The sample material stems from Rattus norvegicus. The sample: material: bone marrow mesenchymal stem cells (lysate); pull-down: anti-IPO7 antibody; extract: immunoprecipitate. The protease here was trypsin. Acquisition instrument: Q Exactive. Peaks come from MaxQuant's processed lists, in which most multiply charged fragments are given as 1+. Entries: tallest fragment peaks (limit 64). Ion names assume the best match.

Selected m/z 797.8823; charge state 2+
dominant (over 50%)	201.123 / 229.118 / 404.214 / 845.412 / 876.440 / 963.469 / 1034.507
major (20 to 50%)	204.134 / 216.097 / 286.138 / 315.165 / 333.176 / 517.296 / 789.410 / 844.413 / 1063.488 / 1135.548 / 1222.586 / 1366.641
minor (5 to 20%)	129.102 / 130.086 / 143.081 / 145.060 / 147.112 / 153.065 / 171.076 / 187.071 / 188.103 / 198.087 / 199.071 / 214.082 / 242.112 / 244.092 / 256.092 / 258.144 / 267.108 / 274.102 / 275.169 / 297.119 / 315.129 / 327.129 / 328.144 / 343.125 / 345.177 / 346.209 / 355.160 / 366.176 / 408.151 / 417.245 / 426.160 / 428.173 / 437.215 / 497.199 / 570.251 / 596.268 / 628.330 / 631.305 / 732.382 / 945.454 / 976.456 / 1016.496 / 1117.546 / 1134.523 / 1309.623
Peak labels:
y_1: 147.112
y_2: 204.134
y_3: 333.176
y_4: 404.214
y_5: 517.296
y_7: 732.382
y_8: 789.410
y_9: 876.440
y_10: 963.469
y_11: 1034.507
y_12: 1135.548
y_13: 1222.586
y_14: 1309.623
y_15: 1366.641
b_2: 229.118
b_3: 286.138
y_1-18: 129.102
y_1-17: 130.086
y_3-18: 315.165
y_6-17: 628.330
y_10-18: 945.454
y_11-18: 1016.496
y_12-18: 1117.546
b_4-18: 355.160
a_2: 201.123
a_3: 258.144
internal GS: 145.060
internal EG: 187.071
internal SQ-28: 188.103
internal SQ-18: 198.087
internal SQ: 216.097
internal EGS-18: 256.092
internal EGS: 274.102
Top candidate: VEGSSTASSGSQLAEGK
ID confidence: almost certain
Modifications: none
Molecular formula: C63H107N19O29
Calculated monoisotopic mass: 1593.7482 Da
Mass error: +1.2 ppm
Matched intensity: 69%
Bond coverage: 14 of 16
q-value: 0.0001
Measured neutral mass: 1593.750 Da
Order taken from the database: V1-E2, S11-Q12